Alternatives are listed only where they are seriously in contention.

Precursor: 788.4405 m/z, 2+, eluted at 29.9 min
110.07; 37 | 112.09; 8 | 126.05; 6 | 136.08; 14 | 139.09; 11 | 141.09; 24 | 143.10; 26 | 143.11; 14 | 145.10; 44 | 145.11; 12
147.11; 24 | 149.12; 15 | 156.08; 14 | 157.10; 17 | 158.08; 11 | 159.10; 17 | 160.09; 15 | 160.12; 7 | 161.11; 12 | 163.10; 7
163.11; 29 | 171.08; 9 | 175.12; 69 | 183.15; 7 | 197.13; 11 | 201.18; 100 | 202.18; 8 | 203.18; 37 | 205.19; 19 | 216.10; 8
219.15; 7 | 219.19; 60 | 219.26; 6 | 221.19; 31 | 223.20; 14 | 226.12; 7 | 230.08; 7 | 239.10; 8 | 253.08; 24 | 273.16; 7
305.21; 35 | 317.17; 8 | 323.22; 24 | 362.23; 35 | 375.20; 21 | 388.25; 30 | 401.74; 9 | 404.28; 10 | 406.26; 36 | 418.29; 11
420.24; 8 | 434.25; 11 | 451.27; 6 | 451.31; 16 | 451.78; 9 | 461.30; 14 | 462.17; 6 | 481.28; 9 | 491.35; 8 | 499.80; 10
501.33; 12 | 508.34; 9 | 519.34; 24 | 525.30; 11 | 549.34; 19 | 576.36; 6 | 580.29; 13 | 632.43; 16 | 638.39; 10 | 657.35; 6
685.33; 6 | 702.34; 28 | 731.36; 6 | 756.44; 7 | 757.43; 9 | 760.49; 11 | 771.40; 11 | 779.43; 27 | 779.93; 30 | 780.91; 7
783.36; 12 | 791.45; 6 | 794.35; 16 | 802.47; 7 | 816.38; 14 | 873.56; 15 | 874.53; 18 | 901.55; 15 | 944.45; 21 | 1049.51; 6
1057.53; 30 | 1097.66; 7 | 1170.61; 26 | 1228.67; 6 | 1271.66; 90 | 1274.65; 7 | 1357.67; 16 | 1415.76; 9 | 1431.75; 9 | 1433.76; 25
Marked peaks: {"175.12": "y1 +R", "375.20": "y3 +AQ[+0.9840]", "702.34": "y6 +PTE", "816.38": "y7 +N", "944.45": "y8 +Q", "1057.53": "y9 +I", "1170.61": "y10 +I", "406.26": "b1 +[+304.2054]-T", "519.34": "b2 +I", "632.43": "b3 +I", "760.49": "b4 +Q", "874.53": "b5 +N", "501.33": "b2-18", "491.35": "a2", "779.43": "parent-18(2+)", "779.93": "parent-17(2+)", "112.09": "imm. R-17"}
Candidate peptides:
- [+304.2054]-TIIQNPTEAQ[+0.9840]R, probability 0.98
Modified residues: an iTRAQ 8-plex tag on the N-terminus and deamidation on Q10 | Chemical formula: C60[13C]7H114N19[15N]O23 | Calculated mass: 1574.8571 Da | Explained intensity: 23% | Bond coverage: 7 of 10 | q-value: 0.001 | Neutral mass: 1574.866 Da

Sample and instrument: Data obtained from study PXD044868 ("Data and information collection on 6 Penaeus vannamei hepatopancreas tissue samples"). The sample was sourced from Penaeus vannamei. Sample conditions: material: hepatopancreas; treatment: white spot syndrome virus infection; time: 12 h post infection. The digesting enzyme was trypsin. Instrument for these spectra: Q Exactive HF.